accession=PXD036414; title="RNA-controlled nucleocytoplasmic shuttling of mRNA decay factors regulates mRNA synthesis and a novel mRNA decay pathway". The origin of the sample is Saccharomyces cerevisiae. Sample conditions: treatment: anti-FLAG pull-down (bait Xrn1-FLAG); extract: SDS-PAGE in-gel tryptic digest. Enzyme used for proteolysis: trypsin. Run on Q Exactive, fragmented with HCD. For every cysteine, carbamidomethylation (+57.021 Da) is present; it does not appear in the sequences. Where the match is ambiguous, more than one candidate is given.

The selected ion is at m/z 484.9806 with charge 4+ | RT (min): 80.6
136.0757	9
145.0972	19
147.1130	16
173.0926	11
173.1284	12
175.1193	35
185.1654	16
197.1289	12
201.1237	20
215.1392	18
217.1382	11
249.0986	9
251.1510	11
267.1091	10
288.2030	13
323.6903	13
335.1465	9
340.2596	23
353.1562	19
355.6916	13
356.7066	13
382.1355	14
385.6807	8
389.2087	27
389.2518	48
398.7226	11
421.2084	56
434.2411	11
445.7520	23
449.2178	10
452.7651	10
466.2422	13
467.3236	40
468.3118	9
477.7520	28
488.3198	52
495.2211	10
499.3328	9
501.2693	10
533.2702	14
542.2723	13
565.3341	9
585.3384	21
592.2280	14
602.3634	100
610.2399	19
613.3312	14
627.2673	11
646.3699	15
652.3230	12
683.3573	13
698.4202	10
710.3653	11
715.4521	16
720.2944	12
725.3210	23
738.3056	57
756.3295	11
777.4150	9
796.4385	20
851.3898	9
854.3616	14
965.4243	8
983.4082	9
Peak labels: {"175.12": "y1", "710.37": "y5", "355.69": "y5²⁺", "421.21": "y6²⁺", "477.75": "y7²⁺", "542.27": "y8²⁺", "353.16": "b3", "466.24": "b4", "725.32": "b7", "854.36": "b8", "983.41": "b9", "499.33": "y4-CH4SO", "646.37": "y5-CH4SO", "323.69": "y5-CH4SO²⁺", "777.42": "y6-CH4SO", "389.21": "y6-CH4SO²⁺", "445.75": "y7-CH4SO²⁺", "533.27": "y8-H2O²⁺", "335.15": "b3-H2O", "449.22": "b4-NH3"}
Putative IDs:
1) SQHLSGDEEIMM(+15.99)M(+15.99)LKR (95%)
Modifications: oxidation on M12 and oxidation on M13; Elemental formula: C78H133N23O28S3; Precursor mass error: +4.1 ppm; Bond coverage: 8 of 15; Source protein: m7GpppN-mRNA hydrolase (DCP2, P53550); Position in protein: 754-769; Protein's organism: Saccharomyces cerevisiae; Residues the ladder does not order: S1-H3, S5-D7, M12-K15
Looks chimeric with: EHDIDQLNVTLR, 3+, precursor 484.92. Ions: b2 267.11, y2 288.20, b3 382.14, y3 389.25, y4 488.32, b4 495.22, y5 602.36, y6 715.45, b6 738.31, b7 851.39